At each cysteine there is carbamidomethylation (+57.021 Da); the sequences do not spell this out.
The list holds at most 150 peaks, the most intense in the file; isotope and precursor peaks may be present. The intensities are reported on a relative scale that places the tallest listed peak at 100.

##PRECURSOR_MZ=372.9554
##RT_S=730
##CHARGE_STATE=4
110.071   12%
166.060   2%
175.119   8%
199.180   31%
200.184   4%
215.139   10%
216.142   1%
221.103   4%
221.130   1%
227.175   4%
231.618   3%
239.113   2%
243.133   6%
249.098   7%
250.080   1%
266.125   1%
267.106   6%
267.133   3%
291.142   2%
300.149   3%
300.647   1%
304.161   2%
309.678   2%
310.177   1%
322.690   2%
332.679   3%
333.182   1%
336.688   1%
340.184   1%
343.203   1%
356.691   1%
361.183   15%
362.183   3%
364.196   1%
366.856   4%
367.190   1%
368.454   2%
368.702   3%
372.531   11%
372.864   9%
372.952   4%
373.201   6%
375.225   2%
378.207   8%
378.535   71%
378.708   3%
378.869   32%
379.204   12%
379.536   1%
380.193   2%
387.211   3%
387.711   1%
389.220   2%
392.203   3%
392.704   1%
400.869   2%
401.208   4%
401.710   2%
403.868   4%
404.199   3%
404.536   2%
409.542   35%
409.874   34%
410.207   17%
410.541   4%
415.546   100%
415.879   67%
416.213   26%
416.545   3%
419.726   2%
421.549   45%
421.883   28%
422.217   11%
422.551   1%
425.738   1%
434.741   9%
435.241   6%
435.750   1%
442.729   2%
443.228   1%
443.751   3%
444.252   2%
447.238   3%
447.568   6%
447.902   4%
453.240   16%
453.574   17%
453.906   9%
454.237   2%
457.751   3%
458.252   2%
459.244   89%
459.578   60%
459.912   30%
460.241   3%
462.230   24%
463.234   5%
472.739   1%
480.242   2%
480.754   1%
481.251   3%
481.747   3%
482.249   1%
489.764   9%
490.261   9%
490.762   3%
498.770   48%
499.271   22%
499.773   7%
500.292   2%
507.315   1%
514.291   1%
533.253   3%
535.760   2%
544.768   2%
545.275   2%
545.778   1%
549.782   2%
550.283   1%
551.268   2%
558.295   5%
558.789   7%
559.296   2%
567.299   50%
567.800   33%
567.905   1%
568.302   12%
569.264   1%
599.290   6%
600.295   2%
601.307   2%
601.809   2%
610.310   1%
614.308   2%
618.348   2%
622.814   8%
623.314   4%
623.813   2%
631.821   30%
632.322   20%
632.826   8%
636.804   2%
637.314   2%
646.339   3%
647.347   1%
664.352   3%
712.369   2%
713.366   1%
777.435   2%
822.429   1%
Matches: {"LIEHQRIHTGER": "99%"}
Molecular formula: C63H105N23O19
Mass error: -2.2 ppm
Observed mass: 1487.792 Da
Residues the ladder does not order: none
Ion assignments: y1 175.119, y2 304.161, y3 361.183, y4 462.230, y4^2 231.618, y5 599.290, y5^2 300.149, y6 712.369, y6^2 356.691, y7^2 434.741, y8^2 498.770, y9^2 567.299, y9^3 378.535, y10^2 631.821, y10^3 421.549, y11^3 459.244, b2 227.175, b6 777.435, b6^2 389.220, b8^2 514.291, y5-18^2 291.142, y7-18^2 425.738, y8-18^2 489.764, y8-17^2 490.261, y9-18^2 558.295, y9-17^2 558.789, y10-18^2 622.814, a2 199.180, precursor-18^4 368.454, precursor-17^4 368.702, internal IE-28 215.139, internal HT-18 221.103, internal HT 239.113, internal IE 243.133, internal HQ 266.125, internal IEH-18 362.183, internal IEH 380.193, internal EHQR 551.268, immonium H 110.071, a2 M+1 200.184, internal IE-28 M+1 216.142, y5^2 M+1 300.647, y9^3 M+1 378.869, y9^3 M+2 379.204, y9^3 M+3 379.536, y10^3 M+1 421.883, y10^3 M+2 422.217, y10^3 M+3 422.551, y7^2 M+1 435.241, y11^3 M+1 459.578, y11^3 M+2 459.912, y4 M+1 463.234, y8-17^2 M+1 490.762, y8^2 M+1 499.271, y8^2 M+2 499.773, y9-17^2 M+1 559.296, y9^2 M+1 567.800, y9^2 M+2 568.302, y5 M+1 600.295, y10-18^2 M+1 623.314, y10-18^2 M+2 623.813, y10^2 M+1 632.322, y10^2 M+2 632.826, y6 M+1 713.366

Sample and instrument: Frag. method: HCD. No biological sample was used; the peptides were synthesised.